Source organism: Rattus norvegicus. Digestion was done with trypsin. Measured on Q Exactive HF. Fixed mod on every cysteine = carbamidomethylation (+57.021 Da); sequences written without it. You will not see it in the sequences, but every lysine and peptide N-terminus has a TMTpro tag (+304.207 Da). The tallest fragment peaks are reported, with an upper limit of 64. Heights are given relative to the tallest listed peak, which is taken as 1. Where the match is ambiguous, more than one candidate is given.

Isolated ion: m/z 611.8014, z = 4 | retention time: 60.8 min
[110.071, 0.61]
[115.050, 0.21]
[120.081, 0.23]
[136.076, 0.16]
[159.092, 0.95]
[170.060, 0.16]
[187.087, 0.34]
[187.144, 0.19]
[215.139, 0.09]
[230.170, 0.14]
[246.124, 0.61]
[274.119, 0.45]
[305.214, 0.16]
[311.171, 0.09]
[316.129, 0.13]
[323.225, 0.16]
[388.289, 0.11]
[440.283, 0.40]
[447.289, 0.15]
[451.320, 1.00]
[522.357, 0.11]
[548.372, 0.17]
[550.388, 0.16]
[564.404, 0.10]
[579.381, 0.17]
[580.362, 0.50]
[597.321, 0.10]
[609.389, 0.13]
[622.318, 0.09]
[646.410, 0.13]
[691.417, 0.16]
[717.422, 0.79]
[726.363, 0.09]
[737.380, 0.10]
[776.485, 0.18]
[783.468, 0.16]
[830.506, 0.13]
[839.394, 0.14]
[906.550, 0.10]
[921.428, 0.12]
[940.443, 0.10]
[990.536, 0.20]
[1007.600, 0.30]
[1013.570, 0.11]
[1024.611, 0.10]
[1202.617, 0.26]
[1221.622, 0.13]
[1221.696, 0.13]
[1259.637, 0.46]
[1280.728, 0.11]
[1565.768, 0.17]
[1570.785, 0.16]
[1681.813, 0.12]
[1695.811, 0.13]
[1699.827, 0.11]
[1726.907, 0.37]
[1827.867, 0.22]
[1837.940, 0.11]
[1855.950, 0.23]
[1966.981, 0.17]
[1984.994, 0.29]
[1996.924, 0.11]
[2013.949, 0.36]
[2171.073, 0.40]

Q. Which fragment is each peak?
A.
  451.320 y1
  580.362 y2
  717.422 y3
  830.506 y4
  990.536 y5
  1202.617 y7
  1259.637 y8
  110.071 Imm-H
  136.076 Imm-Y
  159.092 Imm-W
  305.214 whole tag

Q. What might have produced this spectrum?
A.
  SWWEEYGPDCLHEK | 99%